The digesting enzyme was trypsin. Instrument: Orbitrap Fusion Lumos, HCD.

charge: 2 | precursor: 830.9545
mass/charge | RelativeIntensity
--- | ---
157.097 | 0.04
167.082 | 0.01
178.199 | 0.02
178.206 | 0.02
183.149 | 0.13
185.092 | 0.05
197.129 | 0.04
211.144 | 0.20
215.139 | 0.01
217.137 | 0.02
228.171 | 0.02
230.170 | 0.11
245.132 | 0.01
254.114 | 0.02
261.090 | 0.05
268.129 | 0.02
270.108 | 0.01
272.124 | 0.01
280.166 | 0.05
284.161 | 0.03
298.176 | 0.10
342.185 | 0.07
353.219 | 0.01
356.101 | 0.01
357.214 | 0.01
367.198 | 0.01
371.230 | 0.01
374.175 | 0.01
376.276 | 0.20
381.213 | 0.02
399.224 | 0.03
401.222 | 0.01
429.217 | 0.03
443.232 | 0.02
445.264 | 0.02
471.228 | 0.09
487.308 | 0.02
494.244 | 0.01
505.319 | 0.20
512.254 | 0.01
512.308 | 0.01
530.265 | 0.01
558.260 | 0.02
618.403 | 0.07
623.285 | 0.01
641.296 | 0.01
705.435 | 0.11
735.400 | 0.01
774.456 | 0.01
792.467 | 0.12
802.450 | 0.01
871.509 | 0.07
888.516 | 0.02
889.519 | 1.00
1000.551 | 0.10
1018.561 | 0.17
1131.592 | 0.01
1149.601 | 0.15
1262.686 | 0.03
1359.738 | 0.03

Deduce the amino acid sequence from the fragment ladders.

Precursor neutral mass is 1659.894 Da (m/z 830.9545, charge state 2+).

The y-ion series, read from the C-terminus, with a start of 19.018 (water plus a proton):
y1 376.276: +357.258 = K(+229.16)
y2 505.319: +129.043 = E
y3 618.403: +113.084 = L/I
y4 705.435: +87.032 = S
y5 792.467: +87.032 = S
y6 889.519: +97.052 = P
y7 1018.561: +129.042 = E
y8 1149.601: +131.040 = M
y9 1262.686: +113.085 = L/I
y10 1359.738: +97.052 = P
What is left from the last y ion to MH+: 301.16 = residues not identified by this step

b series (read from the N-terminus; start 1.007, a proton):
b2 215.139: +214.132 = a mass that would fit L/I + T
b4 399.224: +184.085 = a mass that would fit P + S
b5 512.308: +113.084 = L/I

The complement of y 1359.738 lies 87.03 from b 215.139: S

Putting the steps together: <214.132>SPLMEPSSLEK(+229.16). This is not a full sequence. L stands for leucine or isoleucine, which have the same mass.

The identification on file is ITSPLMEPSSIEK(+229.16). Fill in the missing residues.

The gap of 214.132 is IT, calculated 214.132.
Whole peptide: calculated 1659.896 Da, measured 1659.894.

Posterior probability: 99%
Fragment assignments: 889.519 y6, 211.144 internal PL, 505.319 y2, 376.276 y1, 1018.561 y7, 1149.601 y8, 183.149 internal PL-CO, 792.467 y5, 705.435 y4, 230.170 intact tag, 298.176 internal SPL, 1000.551 y7-H2O, 471.228 internal PLME, 342.185 internal PLM, 618.403 y3, 871.509 y6-H2O, 280.166 internal SPL-H2O, 185.092 internal SP, 261.090 internal ME, 197.129 b2-H2O, 157.097 internal SP-CO, 399.224 b4, 1262.686 y9, 284.161 b3-H2O, 429.217 internal SPLM, 1359.738 y10, 381.213 b4-H2O, 445.264 y6^2, 254.114 internal PSS-H2O, 487.308 y2-H2O, 217.137 internal LM-CO, 245.132 internal LM, 272.124 internal PSS, 374.175 internal LME, 1131.592 y8-H2O, 371.230 a4, 215.139 b2, 774.456 y5-H2O, 167.082 internal SP-H2O, 512.308 b5